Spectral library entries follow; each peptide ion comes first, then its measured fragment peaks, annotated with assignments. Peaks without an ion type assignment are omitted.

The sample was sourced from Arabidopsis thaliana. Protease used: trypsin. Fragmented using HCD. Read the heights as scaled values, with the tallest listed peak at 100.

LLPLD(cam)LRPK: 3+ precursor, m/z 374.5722
```text
112.0869 / 6 Imm-R-NH3
129.1023 / 11 y1-H2O
130.0863 / 3 y1-NH3
147.1126 / 5 y1
183.1492 / 92 int LP-CO
199.1804 / 100 a2
211.1439 / 21 int LP
226.1552 / 5 y2-H2O
227.1397 / 2 y2-NH3
227.1755 / 13 b2
244.1659 / 16 y2
258.1451 / 17 int LD(cam)-CO
270.1921 / 5 int LR
286.1407 / 18 int LD(cam)
299.1830 / 9 y7+++
343.2016 / 2 y5++
383.1942 / 9 int PLD(cam)
383.2372 / 2 y3-NH3
399.2254 / 2 int LD(cam)L
399.7429 / 9 y6++
400.2637 / 8 y3
442.2408 / 16 int D(cam)LR
448.2719 / 12 y7++
496.3223 / 2 y4-NH3
513.3520 / 26 y4
555.3250 / 16 int LD(cam)LR
668.3728 / 22 y5-NH3
685.3979 / 86 y5
781.4599 / 10 y6-NH3
798.4817 / 55 y6
```
Confidence: 90%

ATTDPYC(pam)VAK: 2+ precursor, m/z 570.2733
```text
129.1022 / 53 y1-H2O
130.0862 / 31 y1-NH3
136.0754 / 20 Imm-Y
145.0971 / 60 a2
147.1127 / 28 y1
155.0814 / 33 b2-H2O
173.0920 / 51 b2
189.0869 / 19 int TD-CO
199.0716 / 12 int TD-H2O
200.1398 / 5 y2-H2O
217.0811 / 22 int TD
218.1500 / 23 y2
233.1281 / 33 int PY-CO
246.1266 / 16 int C(pam)V-CO
256.1289 / 21 b3-H2O
261.1229 / 28 int PY
274.1215 / 5 int C(pam)V
317.2176 / 12 y3
345.1583 / 13 int C(pam)VA
371.1578 / 5 b4-H2O
376.1504 / 5 int DPY
376.1930 / 48 y6++
435.1699 / 48 int PYC(pam)
491.2640 / 43 y4
534.2385 / 11 int PYC(pam)V
605.2759 / 15 int PYC(pam)VA
654.3275 / 29 y5
751.3801 / 100 y6
866.4043 / 14 y7
```
Confidence: 90%

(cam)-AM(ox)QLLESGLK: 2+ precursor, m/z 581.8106
```text
129.0657 / 7 b1
129.1023 / 100 y1-H2O
130.0866 / 38 y1-NH3
147.1128 / 57 y1
212.1031 / 32 b2-CH4SO
258.1447 / 9 y5-H2O++
260.1974 / 30 y2
276.1012 / 35 b2
317.2188 / 18 y3
404.1608 / 25 b3
404.2499 / 43 y4
517.2454 / 6 b4
533.2906 / 21 y5
646.3754 / 31 y6
759.4607 / 28 y7
869.5088 / 8 y8-H2O
870.4931 / 10 y8-NH3
887.5212 / 9 y8
```
Confidence: 90%

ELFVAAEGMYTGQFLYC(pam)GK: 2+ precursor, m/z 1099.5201
```text
120.0814 / 100 Imm-F
129.1028 / 16 y1-H2O
130.0865 / 5 y1-NH3
136.0759 / 16 Imm-Y
143.0818 / 10 int AA
147.1134 / 10 y1
171.1133 / 9 int VA
186.0882 / 4 int GQ
186.1247 / 3 y2-H2O
201.0878 / 16 int AE
204.1352 / 26 y2
215.1396 / 58 a2
219.1493 / 29 int FV-CO
225.1241 / 18 b2-H2O
233.1658 / 11 int LF-CO
243.1341 / 99 b2
247.1445 / 19 int FV
258.1085 / 4 int AEG
261.1613 / 20 int LF
272.1244 / 9 int AAE
287.1356 / 3 int TGQ
310.1241 / 10 int YC(pam)-CO
318.1818 / 16 int FVA
338.1190 / 4 int YC(pam)
360.2285 / 10 int LFV
361.1527 / 4 y3-NH3
371.1908 / 4 int VAAE
372.1935 / 37 b3-H2O
378.1815 / 67 y3
390.2033 / 53 b3
471.2600 / 22 b4-H2O
489.2733 / 5 b4
541.2458 / 46 y4
560.3085 / 4 b5
613.3367 / 4 b6-H2O
631.3459 / 4 b6
654.3282 / 11 y5
801.4006 / 13 y6
986.4836 / 13 y8
1087.5298 / 9 y9
1438.6598 / 4 y12
```
Confidence: 90%